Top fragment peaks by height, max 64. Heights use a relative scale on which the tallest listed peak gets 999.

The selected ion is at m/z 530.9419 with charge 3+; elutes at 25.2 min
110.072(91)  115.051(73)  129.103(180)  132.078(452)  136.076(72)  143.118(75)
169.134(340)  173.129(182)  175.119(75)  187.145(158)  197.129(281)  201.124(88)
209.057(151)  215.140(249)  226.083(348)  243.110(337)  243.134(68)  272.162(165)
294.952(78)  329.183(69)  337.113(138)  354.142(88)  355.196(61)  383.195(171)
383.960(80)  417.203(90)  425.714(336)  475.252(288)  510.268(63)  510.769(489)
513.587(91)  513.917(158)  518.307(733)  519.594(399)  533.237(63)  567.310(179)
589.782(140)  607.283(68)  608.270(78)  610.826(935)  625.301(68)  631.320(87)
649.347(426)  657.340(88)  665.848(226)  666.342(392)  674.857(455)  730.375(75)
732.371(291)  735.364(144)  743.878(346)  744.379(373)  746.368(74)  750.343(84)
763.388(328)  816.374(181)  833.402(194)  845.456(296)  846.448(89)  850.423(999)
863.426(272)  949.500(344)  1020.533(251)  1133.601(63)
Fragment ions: y(1)-H2O = 129.103, int(SL-CO) = 173.129, int(SL) = 201.124, b(2)-NH3 = 226.083, b(2) = 243.110, int(SLA) = 272.162, int(QSL) = 329.183, b(3)-NH3 = 354.142, y(8)-NH3++ = 417.203, y(8)++ = 425.714, y(9)++ = 475.252, y(10)++ = 510.769, y(5) = 518.307, y(11)++ = 567.310, y(12)++ = 610.826, b(6)-NH3 = 625.301, y(6) = 649.347, y(13)-H2O++ = 665.848, y(13)-NH3++ = 666.342, y(13)++ = 674.857, y(14)-NH3++ = 730.375, y(7)-NH3 = 746.368, y(7) = 763.388, y(8)-NH3 = 833.402, y(8) = 850.423, y(9) = 949.500, y(10) = 1020.533
Top candidate: NQQSLAVSNMGARSK
Match probability: 99%
Modifications: none
Mass error: +6.0 ppm
Intensity explained: 58%
Backbone bonds with an ion: 9 of 14
Species: Homo sapiens
Order taken from the database: N1-Q2, G11-K15

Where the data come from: Taxonomy: Homo sapiens. Digestion protease: trypsin. Fragmentation: HCD.